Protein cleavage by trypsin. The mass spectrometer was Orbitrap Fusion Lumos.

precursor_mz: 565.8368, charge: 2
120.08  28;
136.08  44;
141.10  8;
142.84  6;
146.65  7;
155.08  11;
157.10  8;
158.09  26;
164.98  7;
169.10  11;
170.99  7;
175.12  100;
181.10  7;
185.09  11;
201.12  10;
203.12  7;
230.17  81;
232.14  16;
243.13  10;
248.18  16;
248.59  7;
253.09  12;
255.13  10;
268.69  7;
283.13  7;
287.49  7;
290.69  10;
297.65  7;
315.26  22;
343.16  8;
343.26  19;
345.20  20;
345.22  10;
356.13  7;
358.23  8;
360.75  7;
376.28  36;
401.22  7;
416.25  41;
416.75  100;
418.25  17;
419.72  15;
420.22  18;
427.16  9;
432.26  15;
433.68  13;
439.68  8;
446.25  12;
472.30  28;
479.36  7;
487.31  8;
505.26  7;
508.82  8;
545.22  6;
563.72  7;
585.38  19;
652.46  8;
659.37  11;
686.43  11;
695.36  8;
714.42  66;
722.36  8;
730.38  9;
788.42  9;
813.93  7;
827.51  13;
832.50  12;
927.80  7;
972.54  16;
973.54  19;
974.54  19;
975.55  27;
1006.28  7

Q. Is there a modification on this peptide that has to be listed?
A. Yes, namely a TMT 6/10/11-plex tag on the N-terminus.

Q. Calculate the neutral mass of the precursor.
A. 1129.659 Da, i.e. (m/z − 1.00728) × 2.

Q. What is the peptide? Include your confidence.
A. [+229.1629]-LELEIER
Conf.: 0.98

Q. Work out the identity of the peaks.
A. 175.12 is y1, 659.37 is y5, 788.42 is y6, 343.26 is b1, 472.30 is b2, 585.38 is b3, 714.42 is b4, 827.51 is b5, 158.09 is y1-NH3, 315.26 is a1, 686.43 is a4, 230.17 is cleaved tag

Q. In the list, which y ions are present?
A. y1, y5 and y6.